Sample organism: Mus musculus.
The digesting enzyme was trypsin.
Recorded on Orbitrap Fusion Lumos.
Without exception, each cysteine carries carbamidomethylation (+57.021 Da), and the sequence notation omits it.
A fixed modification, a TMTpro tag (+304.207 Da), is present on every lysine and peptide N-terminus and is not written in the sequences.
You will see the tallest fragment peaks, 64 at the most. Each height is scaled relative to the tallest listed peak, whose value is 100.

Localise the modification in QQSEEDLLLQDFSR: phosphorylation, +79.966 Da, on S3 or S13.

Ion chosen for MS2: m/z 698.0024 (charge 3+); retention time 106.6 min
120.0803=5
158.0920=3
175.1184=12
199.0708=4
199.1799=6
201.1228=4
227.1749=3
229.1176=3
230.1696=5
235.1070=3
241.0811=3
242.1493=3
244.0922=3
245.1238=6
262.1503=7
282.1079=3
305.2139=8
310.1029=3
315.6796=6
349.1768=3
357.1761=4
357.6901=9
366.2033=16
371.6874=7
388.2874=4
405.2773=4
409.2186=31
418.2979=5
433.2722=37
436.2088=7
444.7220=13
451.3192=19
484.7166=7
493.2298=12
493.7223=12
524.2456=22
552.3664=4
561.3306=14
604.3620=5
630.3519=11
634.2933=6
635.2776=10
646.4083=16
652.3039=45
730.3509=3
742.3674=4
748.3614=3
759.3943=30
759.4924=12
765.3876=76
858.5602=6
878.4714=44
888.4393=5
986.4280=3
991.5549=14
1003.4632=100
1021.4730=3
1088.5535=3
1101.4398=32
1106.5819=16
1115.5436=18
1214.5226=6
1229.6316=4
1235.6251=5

The location is S3: QQS[Phospho]EEDLLLQDFSR. Evidence: y5 at 652.3039, y6 at 765.3876 and y7 at 878.4714. Fits S3. Does not fit S13.

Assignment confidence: 0.99
What each peak is:
imm. F: 120.0803
y1-NH3: 158.0920
y1: 175.1184
int(LL-CO): 199.1799
int(DL-CO): 201.1228
int(LL): 227.1749
int(DL): 229.1176
int(FS): 235.1070
int(LQ): 242.1493
int(QD): 244.0922
y2-NH3: 245.1238
y2: 262.1503
whole tag: 305.2139
int(LQD): 357.1761
a1: 405.2773
y3: 409.2186
b1: 433.2722
y4: 524.2456
b2: 561.3306
b3-H3PO4: 630.3519
y5-H2O: 634.2933
y5-NH3: 635.2776
y5: 652.3039
y6-NH3: 748.3614
b4-H3PO4: 759.3943
y6: 765.3876
y7: 878.4714
b5-H3PO4: 888.4393
y8: 991.5549
b6-H3PO4: 1003.4632
b6: 1101.4398
y9: 1106.5819
b7: 1214.5226
b8-H3PO4: 1229.6316
y10: 1235.6251